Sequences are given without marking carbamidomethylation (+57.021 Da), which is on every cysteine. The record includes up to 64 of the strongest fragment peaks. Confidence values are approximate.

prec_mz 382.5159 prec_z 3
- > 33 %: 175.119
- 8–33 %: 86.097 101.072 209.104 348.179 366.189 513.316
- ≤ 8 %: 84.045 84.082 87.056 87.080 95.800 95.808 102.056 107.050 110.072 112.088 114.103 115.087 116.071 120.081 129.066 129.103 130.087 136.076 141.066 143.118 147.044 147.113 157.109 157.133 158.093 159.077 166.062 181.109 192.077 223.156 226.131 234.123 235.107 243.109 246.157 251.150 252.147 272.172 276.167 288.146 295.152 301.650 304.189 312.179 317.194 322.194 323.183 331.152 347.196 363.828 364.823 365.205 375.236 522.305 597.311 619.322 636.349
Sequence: ADFSQADVHR, very likely
Formula: C48H72N16O17
Theoretical neutral mass: 1144.5261 Da
Share of listed intensity explained: 41%
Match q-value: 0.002
Neutral mass: 1144.526 Da
Order taken from the database: A1-Q5, A6-V8
Marked peaks: {"84.045": "imm(Q-NH3)", "101.072": "imm(Q)", "110.072": "imm(H)", "112.088": "imm(R-NH3)", "120.081": "imm(F)", "157.109": "y1-H2O", "158.093": "y1-NH3", "159.077": "a2", "175.119": "y1", "295.152": "y2-NH3", "312.179": "y2", "597.311": "y5"}

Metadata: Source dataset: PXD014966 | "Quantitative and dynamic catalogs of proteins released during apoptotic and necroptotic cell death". The sample is from Homo sapiens. Conditions of this sample: time: 7 h; method: label-free. The proteins were cleaved with trypsin. Fragment ions were generated by HCD.